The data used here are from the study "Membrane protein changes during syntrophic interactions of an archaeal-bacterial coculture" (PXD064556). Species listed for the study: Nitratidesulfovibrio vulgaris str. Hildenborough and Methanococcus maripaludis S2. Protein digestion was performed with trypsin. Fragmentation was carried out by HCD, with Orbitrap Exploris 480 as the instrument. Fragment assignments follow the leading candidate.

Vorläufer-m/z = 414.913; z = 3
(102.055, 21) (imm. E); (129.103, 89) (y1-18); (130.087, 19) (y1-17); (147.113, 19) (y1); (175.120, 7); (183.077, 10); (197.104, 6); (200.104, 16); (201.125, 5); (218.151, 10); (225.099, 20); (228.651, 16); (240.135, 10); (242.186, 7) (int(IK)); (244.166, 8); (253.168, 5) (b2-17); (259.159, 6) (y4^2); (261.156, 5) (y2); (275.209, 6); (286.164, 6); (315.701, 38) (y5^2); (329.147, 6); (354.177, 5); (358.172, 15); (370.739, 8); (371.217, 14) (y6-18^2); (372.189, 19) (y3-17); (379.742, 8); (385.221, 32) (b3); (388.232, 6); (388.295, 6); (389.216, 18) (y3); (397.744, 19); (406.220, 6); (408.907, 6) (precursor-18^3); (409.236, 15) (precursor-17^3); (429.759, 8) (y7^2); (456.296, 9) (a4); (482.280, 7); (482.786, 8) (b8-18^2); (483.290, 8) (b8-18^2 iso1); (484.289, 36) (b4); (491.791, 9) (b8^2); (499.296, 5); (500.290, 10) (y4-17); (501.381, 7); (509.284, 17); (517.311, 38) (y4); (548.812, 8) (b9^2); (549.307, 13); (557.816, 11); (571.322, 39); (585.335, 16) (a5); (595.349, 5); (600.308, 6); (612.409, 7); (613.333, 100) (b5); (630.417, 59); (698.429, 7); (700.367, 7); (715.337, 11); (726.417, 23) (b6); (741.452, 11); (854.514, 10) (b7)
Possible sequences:
  LRDVEIKQNK: 99%
Calculated mass: 1241.7092 Da | Bonds covered: 7 of 9 | From protein: Large ribosomal subunit protein eL43 (rpl37ae, Q6M0M1) | Residues: 28-37 | Species: Methanococcus maripaludis | Precursor neutral mass: 1241.717 Da